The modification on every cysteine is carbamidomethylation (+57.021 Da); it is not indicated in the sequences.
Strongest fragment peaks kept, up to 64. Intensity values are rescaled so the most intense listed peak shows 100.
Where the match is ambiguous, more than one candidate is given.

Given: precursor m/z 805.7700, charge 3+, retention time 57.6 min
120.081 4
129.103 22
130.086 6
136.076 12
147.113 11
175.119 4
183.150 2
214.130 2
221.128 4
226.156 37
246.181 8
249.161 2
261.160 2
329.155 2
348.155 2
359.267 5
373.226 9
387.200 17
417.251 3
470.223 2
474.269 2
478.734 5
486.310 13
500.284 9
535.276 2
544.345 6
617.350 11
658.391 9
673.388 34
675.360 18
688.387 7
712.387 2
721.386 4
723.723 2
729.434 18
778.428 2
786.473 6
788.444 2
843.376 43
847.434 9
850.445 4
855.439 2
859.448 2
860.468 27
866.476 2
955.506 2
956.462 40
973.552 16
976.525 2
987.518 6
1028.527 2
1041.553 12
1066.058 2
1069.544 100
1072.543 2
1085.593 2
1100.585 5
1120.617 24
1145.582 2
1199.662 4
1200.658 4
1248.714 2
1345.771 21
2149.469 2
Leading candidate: GRDWNVDLIPKFLMANGQLVK with an M+1 precursor
Match confidence: 90%
Not ruled out: nothing close
Modified residues: none
Molecular formula: C110H176N30O29S
Bonds covered: 15 of 20
Neutral mass: 2414.288 Da (M+1 peak)
Peak assignments: 120.081 (imm. F), 129.103 (y1-H2O), 130.086 (y1-NH3), 147.113 (y1), 214.130 (b2), 226.156 (internal PK), 246.181 (y2), 261.160 (internal FL), 329.155 (b3), 359.267 (y3), 373.226 (internal PKF), 470.223 (b8-NH3++), 478.734 (b8++), 486.310 (internal IPKF), 535.276 (b9++), 544.345 (y5), 617.350 (internal PKFLM), 658.391 (y6), 673.388 (y12++), 688.387 (internal PKFLMA), 721.386 (b12++), 729.434 (y7), 786.473 (y14++), 843.376 (b7), 860.468 (y8), 956.462 (b8), 973.552 (y9), 1028.527 (b18++), 1041.553 (a9), 1069.544 (b9), 1120.617 (y10), 1248.714 (y11), 1345.771 (y12)

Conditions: Source species: Homo sapiens. Protein digestion was performed with trypsin. Fragmentation method: HCD.